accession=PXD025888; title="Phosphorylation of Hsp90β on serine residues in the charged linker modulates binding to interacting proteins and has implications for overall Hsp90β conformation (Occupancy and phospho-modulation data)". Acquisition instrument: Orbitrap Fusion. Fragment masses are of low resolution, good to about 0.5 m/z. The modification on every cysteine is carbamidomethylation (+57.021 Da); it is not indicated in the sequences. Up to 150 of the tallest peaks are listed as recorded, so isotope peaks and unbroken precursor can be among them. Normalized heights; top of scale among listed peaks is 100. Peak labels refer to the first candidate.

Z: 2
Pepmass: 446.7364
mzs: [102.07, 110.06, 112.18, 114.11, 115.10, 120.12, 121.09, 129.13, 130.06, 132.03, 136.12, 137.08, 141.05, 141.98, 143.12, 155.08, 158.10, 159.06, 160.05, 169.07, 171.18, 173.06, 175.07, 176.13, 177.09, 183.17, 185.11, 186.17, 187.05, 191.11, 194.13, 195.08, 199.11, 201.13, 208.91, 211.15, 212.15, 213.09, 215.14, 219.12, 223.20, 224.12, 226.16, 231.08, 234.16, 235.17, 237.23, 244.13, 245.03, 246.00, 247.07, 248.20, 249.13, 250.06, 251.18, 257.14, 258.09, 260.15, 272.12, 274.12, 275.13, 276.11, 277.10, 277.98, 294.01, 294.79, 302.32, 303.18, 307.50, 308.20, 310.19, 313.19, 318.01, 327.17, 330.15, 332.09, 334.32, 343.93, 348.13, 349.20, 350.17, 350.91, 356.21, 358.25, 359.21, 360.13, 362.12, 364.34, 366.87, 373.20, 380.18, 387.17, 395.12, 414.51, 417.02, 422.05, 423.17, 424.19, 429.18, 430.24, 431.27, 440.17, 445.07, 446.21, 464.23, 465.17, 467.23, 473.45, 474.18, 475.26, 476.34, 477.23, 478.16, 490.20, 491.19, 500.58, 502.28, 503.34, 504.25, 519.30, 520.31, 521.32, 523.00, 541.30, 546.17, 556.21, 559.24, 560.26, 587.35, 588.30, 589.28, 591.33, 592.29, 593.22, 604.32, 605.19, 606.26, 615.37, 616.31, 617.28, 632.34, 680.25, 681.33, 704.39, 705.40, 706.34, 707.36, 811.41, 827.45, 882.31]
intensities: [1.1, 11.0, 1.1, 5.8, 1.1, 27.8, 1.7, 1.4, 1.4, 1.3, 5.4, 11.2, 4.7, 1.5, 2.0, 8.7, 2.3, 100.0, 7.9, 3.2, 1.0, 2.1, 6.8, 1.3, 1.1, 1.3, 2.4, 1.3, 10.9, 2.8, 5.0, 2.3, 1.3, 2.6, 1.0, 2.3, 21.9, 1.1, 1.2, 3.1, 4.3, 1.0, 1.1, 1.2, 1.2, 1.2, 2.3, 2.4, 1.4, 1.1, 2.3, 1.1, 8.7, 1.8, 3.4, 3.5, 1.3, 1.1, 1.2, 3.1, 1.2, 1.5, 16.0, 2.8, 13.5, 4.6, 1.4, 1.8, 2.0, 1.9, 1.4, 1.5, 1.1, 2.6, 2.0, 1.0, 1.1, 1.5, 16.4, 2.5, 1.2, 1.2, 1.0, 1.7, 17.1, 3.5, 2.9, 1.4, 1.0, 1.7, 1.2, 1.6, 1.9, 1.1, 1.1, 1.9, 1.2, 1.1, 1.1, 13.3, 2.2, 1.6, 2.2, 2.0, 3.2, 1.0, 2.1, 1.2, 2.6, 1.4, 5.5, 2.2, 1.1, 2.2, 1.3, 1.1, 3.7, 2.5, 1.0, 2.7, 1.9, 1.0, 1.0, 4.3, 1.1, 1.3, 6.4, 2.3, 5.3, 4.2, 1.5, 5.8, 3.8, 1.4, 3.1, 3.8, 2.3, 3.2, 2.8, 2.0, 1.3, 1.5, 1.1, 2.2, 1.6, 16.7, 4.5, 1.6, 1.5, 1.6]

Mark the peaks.
* 120.12 = imm(F)
* 137.08 = y(1)-18
* 155.08 = y(1)
* 159.06 = a(2)
* 169.07 = b(2)-18
* 187.05 = b(2)
* 194.13 = y(2)-18
* 212.15 = y(2)
* 359.21 = y(3)
* 360.13 = y(3) isotope
* 430.24 = y(4)
* 431.27 = y(4) isotope
* 541.30 = y(5)-18
* 559.24 = y(5)
* 560.26 = y(5) isotope
* 706.34 = y(6)
* 707.36 = y(6) isotope

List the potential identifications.
SVFEAFGK[+8.0142], 0.99